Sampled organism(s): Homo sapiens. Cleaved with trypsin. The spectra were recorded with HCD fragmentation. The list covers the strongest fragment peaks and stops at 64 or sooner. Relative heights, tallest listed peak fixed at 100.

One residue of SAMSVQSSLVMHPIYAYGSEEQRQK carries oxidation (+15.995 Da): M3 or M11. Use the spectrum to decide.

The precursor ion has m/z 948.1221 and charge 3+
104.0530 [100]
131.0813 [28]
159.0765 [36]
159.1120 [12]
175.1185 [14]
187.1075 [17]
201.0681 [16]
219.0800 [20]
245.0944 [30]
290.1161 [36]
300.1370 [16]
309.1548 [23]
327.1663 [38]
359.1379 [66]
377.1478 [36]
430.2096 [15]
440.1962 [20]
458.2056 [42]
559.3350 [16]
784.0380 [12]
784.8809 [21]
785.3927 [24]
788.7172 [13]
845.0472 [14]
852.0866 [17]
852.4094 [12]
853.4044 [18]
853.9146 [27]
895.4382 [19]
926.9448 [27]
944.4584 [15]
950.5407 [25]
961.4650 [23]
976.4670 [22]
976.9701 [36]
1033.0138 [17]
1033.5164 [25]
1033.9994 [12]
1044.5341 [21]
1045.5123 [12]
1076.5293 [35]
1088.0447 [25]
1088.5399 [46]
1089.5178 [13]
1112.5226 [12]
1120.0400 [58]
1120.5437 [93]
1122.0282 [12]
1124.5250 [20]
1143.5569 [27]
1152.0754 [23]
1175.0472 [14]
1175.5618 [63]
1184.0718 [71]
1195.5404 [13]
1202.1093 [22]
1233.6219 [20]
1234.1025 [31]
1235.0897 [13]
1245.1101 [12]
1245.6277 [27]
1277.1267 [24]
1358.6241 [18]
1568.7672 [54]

With the modification on M11 there is a fit to b4 at 377.1478, y19^2 at 1120.0400 and y20^2 at 1184.0718; with it on M3 there is not. The residue carrying it is M11: SAMSVQSSLVM(ox)HPIYAYGSEEQRQK.

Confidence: almost certain, 99%
Fragment annotation: y4 at 559.3350; y8 at 961.4650; y9 at 1124.5250; y11 at 1358.6241; y13 at 1568.7672; y13^2 at 784.8809; y14^2 at 853.4044; y15^2 at 926.9448; y16^2 at 976.4670; y17^2 at 1033.0138; y18^2 at 1076.5293; y19^2 at 1120.0400; y20^2 at 1184.0718; y21^2 at 1233.6219; y22^2 at 1277.1267; b2 at 159.0765; b3 at 290.1161; b4 at 377.1478; y8-17 at 944.4584; y19-64^2 at 1088.0447; y20-64^2 at 1152.0754; y20-18^2 at 1175.0472; y20-17^2 at 1175.5618; b4-18 at 359.1379; b5-18 at 458.2056; a2 at 131.0813; internal-SV-28 at 159.1120; internal-SV at 187.1075; internal-MS-18 at 201.0681; internal-MS at 219.0800; imm(M) at 104.0530; y16^2 13C at 976.9701; y17^2 13C at 1033.5164; y19-64^2 13C at 1088.5399; y19^2 13C at 1120.5437